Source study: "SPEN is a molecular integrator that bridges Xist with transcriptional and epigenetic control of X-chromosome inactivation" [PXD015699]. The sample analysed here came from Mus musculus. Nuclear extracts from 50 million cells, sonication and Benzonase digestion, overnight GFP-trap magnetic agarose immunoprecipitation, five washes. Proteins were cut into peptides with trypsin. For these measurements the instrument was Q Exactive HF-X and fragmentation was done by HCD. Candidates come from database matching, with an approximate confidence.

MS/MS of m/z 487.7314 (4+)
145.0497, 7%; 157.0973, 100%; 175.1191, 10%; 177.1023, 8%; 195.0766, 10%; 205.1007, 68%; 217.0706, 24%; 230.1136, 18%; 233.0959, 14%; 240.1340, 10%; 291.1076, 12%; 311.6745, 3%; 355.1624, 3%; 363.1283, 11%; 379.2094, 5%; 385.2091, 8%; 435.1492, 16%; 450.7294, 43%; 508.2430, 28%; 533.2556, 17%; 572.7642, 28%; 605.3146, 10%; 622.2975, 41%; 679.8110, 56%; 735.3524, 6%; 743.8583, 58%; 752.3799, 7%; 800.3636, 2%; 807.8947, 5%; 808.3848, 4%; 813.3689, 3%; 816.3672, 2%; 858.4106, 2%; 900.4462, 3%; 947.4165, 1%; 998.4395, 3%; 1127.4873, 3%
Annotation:
| m/z | ion |
|---|---|
| 175.1191 | y1 |
| 205.1007 | a2 |
| 230.1136 | int. TQ |
| 233.0959 | b2 |
| 311.6745 | y5++ |
| 379.2094 | y3 |
| 385.2091 | y6++ |
| 450.7294 | y7++ |
| 508.2430 | y8++ |
| 572.7642 | y9++ |
| 605.3146 | y5-NH3 |
| 622.2975 | y10++ |
| 679.8110 | y11++ |
| 735.3524 | y12-NH3++ |
| 743.8583 | y12++ |
| 752.3799 | y6-NH3 |
| 807.8947 | y13++ |
| 858.4106 | y14++ |
| 900.4462 | y7 |
| 1127.4873 | y9-NH3 |
Possible sequences:
- TMTQKDVEDMFSRFGR | 99%
PTMs: none
Calculated monoisotopic mass: 1946.8979 Da
Bond coverage: 12 of 15
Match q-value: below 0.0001
Protein's organism: Mus musculus
Observed mass: 1946.896 Da
Residues whose order the peaks leave open: T1-M2, S12-R13, F14-G15